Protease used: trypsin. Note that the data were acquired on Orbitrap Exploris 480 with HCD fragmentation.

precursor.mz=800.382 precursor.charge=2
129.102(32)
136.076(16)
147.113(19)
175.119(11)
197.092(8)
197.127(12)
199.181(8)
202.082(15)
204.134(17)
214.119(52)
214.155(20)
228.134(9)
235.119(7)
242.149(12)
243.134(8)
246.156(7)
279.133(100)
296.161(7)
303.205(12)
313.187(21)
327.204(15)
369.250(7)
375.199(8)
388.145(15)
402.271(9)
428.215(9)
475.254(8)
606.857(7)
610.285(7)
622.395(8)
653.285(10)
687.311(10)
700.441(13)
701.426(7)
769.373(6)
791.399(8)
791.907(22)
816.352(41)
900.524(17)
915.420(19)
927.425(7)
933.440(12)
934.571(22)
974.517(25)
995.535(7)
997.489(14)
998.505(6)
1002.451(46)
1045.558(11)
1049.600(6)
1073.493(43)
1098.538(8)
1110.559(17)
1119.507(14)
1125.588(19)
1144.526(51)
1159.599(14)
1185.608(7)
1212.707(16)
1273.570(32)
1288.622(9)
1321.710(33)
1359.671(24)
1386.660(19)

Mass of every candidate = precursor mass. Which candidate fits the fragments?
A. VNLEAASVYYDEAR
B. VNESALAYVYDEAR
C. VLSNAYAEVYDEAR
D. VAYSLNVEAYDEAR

Answer: A, VNLEAASVYYDEAR. The b and y ion matches total 14 for A, 8 for B, 5 for C and 5 for D.

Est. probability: 99%
Fragment ions: {"214.119": "b2", "1144.526": "y10", "1002.451": "y8", "1073.493": "y9", "816.352": "y6", "1273.570": "y11", "915.420": "y7", "1386.660": "y12", "1110.559": "b10", "136.076": "imm. Y", "327.204": "b3", "175.119": "y1", "653.285": "y5", "428.215": "int(NLEA)", "197.092": "b2-NH3", "375.199": "y3", "246.156": "y2"}
Likely interfering peptide: QIAENAGDEASIVVGK [z=2] - y1 147.113, y2 204.134, b2 242.149, y3 303.205, b3 313.187, y4 402.271, y10 974.517, y11 1045.558, y12 1159.599, y14 1359.671